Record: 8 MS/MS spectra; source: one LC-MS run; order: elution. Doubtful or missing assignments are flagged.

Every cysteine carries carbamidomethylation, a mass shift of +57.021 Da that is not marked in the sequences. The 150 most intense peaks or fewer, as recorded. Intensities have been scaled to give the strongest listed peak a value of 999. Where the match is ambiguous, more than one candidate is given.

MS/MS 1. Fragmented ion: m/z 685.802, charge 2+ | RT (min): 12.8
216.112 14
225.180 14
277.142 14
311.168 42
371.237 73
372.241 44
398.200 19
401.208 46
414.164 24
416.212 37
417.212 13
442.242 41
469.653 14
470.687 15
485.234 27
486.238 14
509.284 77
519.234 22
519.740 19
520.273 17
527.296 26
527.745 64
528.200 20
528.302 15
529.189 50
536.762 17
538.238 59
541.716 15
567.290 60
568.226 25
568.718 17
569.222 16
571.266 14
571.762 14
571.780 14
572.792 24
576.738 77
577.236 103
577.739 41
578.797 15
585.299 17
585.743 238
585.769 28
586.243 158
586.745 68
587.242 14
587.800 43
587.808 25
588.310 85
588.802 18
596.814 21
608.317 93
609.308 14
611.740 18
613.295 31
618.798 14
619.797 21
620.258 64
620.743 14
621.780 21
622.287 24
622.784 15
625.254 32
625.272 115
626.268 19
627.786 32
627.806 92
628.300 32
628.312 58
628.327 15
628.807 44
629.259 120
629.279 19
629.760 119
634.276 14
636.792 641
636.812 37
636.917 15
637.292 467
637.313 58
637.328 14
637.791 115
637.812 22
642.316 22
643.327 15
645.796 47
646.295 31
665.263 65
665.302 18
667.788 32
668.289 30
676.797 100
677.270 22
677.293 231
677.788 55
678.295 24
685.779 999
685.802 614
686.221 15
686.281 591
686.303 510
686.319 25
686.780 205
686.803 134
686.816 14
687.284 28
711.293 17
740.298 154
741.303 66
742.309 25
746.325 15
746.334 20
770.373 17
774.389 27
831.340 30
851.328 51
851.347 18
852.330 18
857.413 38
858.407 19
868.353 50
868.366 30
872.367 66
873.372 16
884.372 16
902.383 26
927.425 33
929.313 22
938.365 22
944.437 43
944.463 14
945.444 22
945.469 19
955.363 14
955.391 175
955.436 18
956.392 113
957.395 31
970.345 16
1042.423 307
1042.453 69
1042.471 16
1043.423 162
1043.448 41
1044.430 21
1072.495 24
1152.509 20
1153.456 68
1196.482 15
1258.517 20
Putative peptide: LSQSSQDSS(+79.97)PVR, 98%
Modifications: phosphorylation on S9; Precursor neutral mass: 1369.589 Da
Ion assignments:
parent^2+: 685.80
parent^2+ M+1: 686.30
y9: 1042.42
y10^2+: 585.74
parent-NH3^2+: 677.29
y8: 955.39
y9 M+1: 1043.42
y10^2+ M+1: 586.24
y6: 740.30
parent^2+ M+2: 686.80
y11^2+: 629.26
y11^2+ M+1: 629.76
y5: 625.27
y8 M+1: 956.39
y10-NH3^2+: 577.24
parent-H2O^2+: 676.80
y10-H2O^2+: 576.74
y3: 371.24
y10^2+ M+2: 586.75
y10-NH3: 1153.46
y6 M+1: 741.30
y11-H2O^2+: 620.26
y4: 538.24
parent-H3PO4^2+ M+1: 637.31
parent-NH3^2+ M+1: 677.79
y7-NH3: 851.33
y7: 868.35
y9-H3PO4: 944.44
b3-H2O: 311.17
y10-NH3^2+ M+1: 577.74
y8-H3PO4: 857.41
parent-H3PO4^2+: 636.81
b4: 416.21
b6-H2O: 613.30
y8 M+2: 957.40
b5-H2O: 485.23
y5-H3PO4: 527.30
b9-H3PO4: 902.38
y6 M+2: 742.31
y10-H3PO4: 1072.50
parent-NH3^2+ M+2: 678.30
parent-H3PO4^2+ M+2: 637.81
y9-H3PO4 M+1: 945.44
y6-H3PO4: 642.32
y8-NH3: 938.37
y9 M+2: 1044.43
b7: 746.33
b4-H2O: 398.20
y7-NH3 M+1: 852.33
y7-H3PO4: 770.37
y10-H3PO4^2+: 536.76
b11: 1196.48
y5-H3PO4 M+1: 528.30
y11-NH3^2+: 620.74
y10^2+ M+3: 587.24
b5-H2O M+1: 486.24
b4 M+1: 417.21

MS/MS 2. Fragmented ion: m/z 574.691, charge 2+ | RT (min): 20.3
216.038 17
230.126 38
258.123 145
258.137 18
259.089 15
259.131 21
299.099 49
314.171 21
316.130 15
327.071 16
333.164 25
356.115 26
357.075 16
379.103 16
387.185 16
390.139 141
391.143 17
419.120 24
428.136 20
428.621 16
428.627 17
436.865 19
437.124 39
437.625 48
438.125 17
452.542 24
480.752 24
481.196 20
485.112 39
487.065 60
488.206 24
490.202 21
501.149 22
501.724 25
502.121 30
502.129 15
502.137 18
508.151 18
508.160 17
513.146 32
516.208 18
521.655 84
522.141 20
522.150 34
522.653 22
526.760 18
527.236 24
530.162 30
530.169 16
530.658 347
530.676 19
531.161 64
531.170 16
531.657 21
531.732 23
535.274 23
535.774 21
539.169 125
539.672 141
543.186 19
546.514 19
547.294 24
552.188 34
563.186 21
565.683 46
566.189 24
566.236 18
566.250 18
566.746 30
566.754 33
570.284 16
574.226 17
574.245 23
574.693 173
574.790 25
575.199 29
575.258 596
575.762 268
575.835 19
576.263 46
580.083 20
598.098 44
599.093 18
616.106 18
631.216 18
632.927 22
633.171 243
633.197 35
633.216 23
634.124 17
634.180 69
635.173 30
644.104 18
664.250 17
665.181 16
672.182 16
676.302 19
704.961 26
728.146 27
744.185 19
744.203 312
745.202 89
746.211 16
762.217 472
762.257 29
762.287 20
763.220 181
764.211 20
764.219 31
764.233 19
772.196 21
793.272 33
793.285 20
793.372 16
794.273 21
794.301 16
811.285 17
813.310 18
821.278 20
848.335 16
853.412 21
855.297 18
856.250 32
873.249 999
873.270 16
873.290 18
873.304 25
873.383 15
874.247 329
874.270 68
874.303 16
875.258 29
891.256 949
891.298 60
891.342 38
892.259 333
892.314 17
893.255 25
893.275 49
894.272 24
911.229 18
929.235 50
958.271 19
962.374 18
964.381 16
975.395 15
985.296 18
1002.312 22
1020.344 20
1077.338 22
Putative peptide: AWEEY(+79.97)Y(+79.97)K, 99%
Modifications: phosphorylation on Y5 and phosphorylation on Y6; Precursor neutral mass: 1147.367 Da
Ion assignments:
y5-H2O: 873.25
y5: 891.26
y4: 762.22
y6-NH3^2+: 530.66
y5 M+1: 892.26
y4-H2O: 744.20
y3: 633.17
y4 M+1: 763.22
parent^2+: 574.69
b2: 258.12
y6^2+ M+1: 539.67
y2: 390.14
y6^2+: 539.17
y4-H2O M+1: 745.20
y6-NH3^2+ M+1: 531.16
internal-Y(+79.97)Y(+79.97): 487.07
y5-NH3^2+: 437.63
parent-H2O^2+: 565.68
internal-EY(+79.97)Y(+79.97)-H2O: 598.10
y5-H2O^2+: 437.12
a2: 230.13
y4 M+2: 764.22
internal-EEY(+79.97): 502.12
y6-H2O^2+: 530.16
parent^2+ M+1: 575.20
y5 M+2: 893.26
parent-H2O^2+ M+1: 566.19
y6: 1077.34
b4: 516.21
internal-EY(+79.97)Y(+79.97): 616.11
y5-NH3^2+ M+1: 438.13
y2 M+1: 391.14
y4-H2O M+2: 746.21
internal-WE: 316.13

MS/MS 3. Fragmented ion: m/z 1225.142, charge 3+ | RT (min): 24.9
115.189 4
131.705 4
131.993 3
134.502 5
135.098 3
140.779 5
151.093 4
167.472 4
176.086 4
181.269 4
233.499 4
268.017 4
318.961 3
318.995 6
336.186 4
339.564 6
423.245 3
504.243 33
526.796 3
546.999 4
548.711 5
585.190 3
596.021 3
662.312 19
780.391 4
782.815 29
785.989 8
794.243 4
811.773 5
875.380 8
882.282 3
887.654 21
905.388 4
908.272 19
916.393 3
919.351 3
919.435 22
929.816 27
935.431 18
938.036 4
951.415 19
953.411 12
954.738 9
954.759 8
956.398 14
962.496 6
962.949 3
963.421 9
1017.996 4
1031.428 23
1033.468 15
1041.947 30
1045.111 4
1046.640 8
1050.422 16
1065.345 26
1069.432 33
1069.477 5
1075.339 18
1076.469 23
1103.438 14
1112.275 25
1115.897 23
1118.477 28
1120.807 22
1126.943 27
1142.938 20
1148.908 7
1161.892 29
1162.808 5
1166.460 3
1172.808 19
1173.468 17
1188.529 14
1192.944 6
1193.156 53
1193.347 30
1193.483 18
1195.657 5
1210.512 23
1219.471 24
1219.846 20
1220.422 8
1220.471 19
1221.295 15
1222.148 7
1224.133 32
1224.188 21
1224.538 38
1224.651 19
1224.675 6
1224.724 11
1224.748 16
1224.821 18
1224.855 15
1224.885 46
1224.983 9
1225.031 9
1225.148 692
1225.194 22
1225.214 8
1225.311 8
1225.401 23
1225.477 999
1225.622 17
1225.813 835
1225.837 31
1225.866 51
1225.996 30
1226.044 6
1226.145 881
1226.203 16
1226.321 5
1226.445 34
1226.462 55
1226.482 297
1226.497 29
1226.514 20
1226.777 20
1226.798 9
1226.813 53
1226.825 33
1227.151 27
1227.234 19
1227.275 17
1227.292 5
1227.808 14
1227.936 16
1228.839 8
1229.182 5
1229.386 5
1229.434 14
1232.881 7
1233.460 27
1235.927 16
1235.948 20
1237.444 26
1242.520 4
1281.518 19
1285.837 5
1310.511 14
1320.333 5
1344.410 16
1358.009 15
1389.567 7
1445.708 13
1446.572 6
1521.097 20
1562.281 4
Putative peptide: KGNENQDES(+79.97)QTS(+79.97)ASSCDETEIQISNQEEAER, 10% / KGNENQDES(+79.97)QTSAS(+79.97)SCDETEIQISNQEEAER, 10% / KGNENQDES(+79.97)QTSASS(+79.97)CDETEIQISNQEEAER, 10% / KGNENQDES(+79.97)QTSASSCDET(+79.97)EIQISNQEEAER, 5%
Positional isomers that this scan does not fully resolve.
Precursor neutral mass: 3672.404 Da
Ion assignments under the best match:
parent^3+: 1225.15
y4: 504.24
b9-NH3: 1065.35
parent-NH3^3+: 1219.47
b26^2+: 1521.10
y20-NH3^2+: 1173.47
b21^2+: 1235.93
y12: 1445.71
y7: 875.38

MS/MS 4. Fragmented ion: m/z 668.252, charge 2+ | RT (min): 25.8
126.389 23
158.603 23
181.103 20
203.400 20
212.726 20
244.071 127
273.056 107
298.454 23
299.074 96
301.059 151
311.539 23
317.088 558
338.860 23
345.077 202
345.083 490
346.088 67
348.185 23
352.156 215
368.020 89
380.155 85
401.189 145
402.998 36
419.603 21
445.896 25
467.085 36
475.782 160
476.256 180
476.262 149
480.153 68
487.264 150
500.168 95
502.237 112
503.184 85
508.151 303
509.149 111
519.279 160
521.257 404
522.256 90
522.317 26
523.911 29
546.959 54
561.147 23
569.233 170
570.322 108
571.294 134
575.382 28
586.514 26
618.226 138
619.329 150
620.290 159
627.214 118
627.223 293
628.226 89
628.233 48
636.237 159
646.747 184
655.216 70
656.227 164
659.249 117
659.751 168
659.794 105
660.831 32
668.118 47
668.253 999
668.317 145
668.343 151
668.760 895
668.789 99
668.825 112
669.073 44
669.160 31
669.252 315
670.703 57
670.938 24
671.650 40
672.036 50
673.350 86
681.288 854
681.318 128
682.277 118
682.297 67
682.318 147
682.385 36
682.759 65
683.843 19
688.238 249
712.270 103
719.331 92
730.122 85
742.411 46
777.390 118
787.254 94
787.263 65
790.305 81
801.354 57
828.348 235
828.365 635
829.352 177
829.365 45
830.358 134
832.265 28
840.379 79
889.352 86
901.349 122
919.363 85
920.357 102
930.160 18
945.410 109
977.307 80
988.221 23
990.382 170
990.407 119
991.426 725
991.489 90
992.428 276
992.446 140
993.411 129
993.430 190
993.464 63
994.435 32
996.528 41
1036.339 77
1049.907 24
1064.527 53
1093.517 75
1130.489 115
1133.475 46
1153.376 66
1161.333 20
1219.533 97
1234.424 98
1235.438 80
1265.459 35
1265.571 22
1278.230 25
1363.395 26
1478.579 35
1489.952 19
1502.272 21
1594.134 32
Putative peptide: TY(+79.97)YFCTDTGK, 99%
Modifications: phosphorylation on Y2; Precursor neutral mass: 1334.489 Da
Ion assignments:
parent^2+: 668.25
parent^2+ M+1: 668.76
y6: 681.29
y8: 991.43
a2: 317.09
b2: 345.08
y5: 521.26
b3: 508.15
a4: 627.22
y8 M+1: 992.43
y7: 828.35
y8 M+2: 993.43
y7 M+1: 829.35
parent-NH3^2+: 659.75
y7 M+2: 830.36
parent-H2O^2+: 659.25
y9: 1234.42
y5 M+1: 522.26
a4 M+1: 628.23
y9 M+1: 1235.44
b4: 655.22
a3: 480.15
b2 M+1: 346.09
y6 M+1: 682.30
y8 M+3: 994.44

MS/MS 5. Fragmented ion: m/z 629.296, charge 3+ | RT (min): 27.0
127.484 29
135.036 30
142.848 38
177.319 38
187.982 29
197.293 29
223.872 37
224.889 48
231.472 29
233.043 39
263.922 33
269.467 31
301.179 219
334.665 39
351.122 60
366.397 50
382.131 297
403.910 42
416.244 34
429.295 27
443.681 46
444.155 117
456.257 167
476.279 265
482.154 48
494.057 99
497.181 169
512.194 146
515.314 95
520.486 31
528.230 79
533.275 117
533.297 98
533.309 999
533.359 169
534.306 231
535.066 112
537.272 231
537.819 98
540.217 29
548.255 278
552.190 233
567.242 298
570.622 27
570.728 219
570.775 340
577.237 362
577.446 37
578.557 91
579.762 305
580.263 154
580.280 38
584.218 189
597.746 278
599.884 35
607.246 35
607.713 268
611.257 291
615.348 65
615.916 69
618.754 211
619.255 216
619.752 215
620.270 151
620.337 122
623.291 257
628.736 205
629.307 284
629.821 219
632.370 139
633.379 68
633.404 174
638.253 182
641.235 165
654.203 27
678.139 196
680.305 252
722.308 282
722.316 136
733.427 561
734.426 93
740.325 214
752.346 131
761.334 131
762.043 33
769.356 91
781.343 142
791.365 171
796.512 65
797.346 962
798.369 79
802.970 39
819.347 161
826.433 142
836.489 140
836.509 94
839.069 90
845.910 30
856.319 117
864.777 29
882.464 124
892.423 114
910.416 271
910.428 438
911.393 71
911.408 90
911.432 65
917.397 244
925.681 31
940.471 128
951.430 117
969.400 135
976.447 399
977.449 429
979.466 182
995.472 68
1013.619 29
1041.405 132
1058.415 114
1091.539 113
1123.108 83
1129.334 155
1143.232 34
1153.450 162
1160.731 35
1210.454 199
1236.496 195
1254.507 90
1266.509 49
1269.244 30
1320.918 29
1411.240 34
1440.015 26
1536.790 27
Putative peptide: IHEDSTGGIY(+79.97)TVGVTTR, 90%
Modifications: phosphorylation on Y10; Precursor neutral mass: 1884.866 Da
Ion assignments:
y5: 533.31
b8: 797.35
y7: 733.43
b9: 910.43
y8 M+1: 977.45
y8: 976.45
b10^2+: 577.24
b7-H2O: 722.31
y4: 476.28
parent-H2O^3+: 623.29
b11-H2O^2+ M+1: 619.26
b11-H2O^2+ M+2: 619.75
b7: 740.33
b11-H2O^2+: 618.75
b11-H2O: 1236.50
b10: 1153.45
y6: 632.37
internal-Y(+79.97)TV: 444.16
b9-H2O: 892.42
y7 M+1: 734.43
b11: 1254.51
y6 M+1: 633.38
y6-NH3: 615.35
b9 M+1: 911.43

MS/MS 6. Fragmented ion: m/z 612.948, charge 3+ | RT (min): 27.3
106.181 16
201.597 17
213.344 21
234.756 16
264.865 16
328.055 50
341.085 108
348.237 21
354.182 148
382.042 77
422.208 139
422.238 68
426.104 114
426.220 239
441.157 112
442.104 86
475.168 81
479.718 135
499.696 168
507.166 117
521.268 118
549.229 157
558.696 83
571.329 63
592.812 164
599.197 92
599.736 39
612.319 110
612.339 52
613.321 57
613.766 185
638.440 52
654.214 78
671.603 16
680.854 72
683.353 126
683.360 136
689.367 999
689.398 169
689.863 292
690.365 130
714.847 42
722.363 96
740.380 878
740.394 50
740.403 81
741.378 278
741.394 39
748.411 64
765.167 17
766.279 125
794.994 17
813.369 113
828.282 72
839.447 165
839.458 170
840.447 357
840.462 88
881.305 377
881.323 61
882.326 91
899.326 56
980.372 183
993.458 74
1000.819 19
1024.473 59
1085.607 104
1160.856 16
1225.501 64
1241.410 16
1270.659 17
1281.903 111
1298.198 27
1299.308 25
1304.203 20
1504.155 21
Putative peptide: DTY(+79.97)PPSASVVGASVGGHR, 85%
Modifications: phosphorylation on Y3; Precursor neutral mass: 1835.822 Da
Ion assignments:
y15^2+: 689.37
y8: 740.38
b8-H2O: 881.31
y15^2+ M+1: 689.86
y8 M+1: 741.38
y4: 426.22
b9-H2O: 980.37
y9: 839.45
y7: 683.36
y15^2+ M+2: 690.37
y8-H2O: 722.36
b3-H2O: 442.10
b5: 654.21
y15-NH3^2+: 680.85
b12: 1225.50
b8: 899.33

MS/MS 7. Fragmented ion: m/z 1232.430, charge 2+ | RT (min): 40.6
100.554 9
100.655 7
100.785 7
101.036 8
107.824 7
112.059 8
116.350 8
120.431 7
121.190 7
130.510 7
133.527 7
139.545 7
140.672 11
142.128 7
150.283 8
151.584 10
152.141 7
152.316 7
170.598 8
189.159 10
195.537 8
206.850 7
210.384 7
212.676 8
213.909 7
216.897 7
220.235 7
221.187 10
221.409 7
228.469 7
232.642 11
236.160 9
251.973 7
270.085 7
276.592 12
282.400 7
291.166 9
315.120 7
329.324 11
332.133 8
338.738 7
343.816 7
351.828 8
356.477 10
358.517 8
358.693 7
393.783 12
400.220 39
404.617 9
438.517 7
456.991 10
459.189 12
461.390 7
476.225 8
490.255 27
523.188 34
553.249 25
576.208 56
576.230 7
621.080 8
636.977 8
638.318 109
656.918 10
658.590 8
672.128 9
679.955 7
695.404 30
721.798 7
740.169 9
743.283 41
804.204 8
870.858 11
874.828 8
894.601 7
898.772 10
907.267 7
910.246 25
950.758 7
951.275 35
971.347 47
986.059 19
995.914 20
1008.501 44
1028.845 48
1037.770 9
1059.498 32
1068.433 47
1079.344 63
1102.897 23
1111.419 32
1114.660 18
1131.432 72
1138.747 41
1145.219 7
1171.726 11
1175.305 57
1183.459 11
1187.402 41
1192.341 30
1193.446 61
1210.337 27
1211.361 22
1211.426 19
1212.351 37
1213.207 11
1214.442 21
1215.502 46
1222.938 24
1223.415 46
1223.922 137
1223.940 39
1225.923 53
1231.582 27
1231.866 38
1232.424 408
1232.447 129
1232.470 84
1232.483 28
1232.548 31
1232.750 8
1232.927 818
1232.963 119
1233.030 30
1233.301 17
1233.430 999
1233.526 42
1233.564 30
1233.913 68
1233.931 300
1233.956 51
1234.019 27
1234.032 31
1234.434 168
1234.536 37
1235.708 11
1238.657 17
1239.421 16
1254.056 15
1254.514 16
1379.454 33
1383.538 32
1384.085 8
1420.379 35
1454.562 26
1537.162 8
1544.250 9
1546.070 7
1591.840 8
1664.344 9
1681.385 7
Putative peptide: EMFDAEY(+79.97)DEGESTY(+79.97)FDDLK, 85%
Modifications: phosphorylation on Y7 and phosphorylation on Y14; Precursor neutral mass: 2462.845 Da
Ion assignments:
parent-NH3^2+: 1223.92
b5-H2O: 576.21
y16^2+: 1028.85
y8: 1068.43
y15^2+: 971.35
parent-H2O^2+: 1223.42
b4: 523.19
y11: 1383.54
b9-H2O: 1192.34
y4: 490.26
y10: 1254.51
parent-H3PO4^2+: 1183.46

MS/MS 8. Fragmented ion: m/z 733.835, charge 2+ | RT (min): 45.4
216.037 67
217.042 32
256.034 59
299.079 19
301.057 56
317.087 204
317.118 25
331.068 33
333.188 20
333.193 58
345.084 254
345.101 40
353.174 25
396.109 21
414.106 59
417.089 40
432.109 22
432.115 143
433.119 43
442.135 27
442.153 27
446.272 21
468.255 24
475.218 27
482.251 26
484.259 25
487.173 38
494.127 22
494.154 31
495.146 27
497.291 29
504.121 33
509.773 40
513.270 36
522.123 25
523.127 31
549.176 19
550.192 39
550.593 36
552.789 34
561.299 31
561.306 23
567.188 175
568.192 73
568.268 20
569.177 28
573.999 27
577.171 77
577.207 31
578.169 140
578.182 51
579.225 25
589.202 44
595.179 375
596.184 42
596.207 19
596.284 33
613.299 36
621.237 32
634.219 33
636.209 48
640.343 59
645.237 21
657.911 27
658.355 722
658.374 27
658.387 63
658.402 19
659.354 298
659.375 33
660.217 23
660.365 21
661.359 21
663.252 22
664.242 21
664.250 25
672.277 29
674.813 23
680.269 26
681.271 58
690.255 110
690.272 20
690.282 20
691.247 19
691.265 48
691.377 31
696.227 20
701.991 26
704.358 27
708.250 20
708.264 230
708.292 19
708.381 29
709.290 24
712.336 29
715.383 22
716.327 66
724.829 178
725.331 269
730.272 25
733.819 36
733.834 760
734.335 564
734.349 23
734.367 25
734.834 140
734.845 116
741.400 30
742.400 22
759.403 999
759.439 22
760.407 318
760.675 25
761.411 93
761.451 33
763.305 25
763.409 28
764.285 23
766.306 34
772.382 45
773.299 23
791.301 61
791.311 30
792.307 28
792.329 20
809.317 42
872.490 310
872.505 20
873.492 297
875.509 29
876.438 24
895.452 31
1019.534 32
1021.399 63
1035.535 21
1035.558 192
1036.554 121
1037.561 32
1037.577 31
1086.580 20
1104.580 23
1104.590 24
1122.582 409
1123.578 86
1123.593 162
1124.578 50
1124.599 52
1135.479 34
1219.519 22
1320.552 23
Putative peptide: TY(+79.97)SYLTPDLWK, 99%
Modifications: phosphorylation on Y2; Precursor neutral mass: 1465.655 Da
Ion assignments:
y6: 759.40
parent^2+: 733.83
y5: 658.36
parent^2+ M+1: 734.34
y9: 1122.58
b4: 595.18
y6 M+1: 760.41
y7: 872.49
y7 M+1: 873.49
parent-NH3^2+: 725.33
b2: 345.08
b5: 708.26
a2: 317.09
y8: 1035.56
parent-H2O^2+: 724.83
a4: 567.19
y9 M+1: 1123.59
b3: 432.12
parent^2+ M+2: 734.83
y8 M+1: 1036.55
b5-H2O: 690.26
y6 M+2: 761.41
y9 M+1: 1123.58
b4-H2O: 577.17
a4 M+1: 568.19
b8: 1021.40
b6-H2O: 791.30
b3-H2O: 414.11
y5-H2O: 640.34
y2: 333.19
y9 M+2: 1124.60
y9 M+2: 1124.58
b3 M+1: 433.12
b4 M+1: 596.18
b6: 809.32
y8-NH3^2+: 509.77
y9-H2O^2+: 552.79
internal-Y(+79.97)S: 331.07
y8 M+2: 1037.56
y6-H2O: 741.40
b6-H2O M+1: 792.31
a5: 680.27
b10: 1320.55
y9-H2O: 1104.58
y4: 561.31
y6-H2O M+1: 742.40
y3: 446.27

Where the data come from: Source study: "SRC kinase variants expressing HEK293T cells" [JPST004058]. The sample originates from Homo sapiens. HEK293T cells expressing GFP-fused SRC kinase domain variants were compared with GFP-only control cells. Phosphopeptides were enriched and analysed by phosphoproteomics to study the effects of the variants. Sample conditions: strain: HEK293T; material: cell lysate; extract: TiO2 phosphopeptide enrichment. Digestion enzyme: trypsin.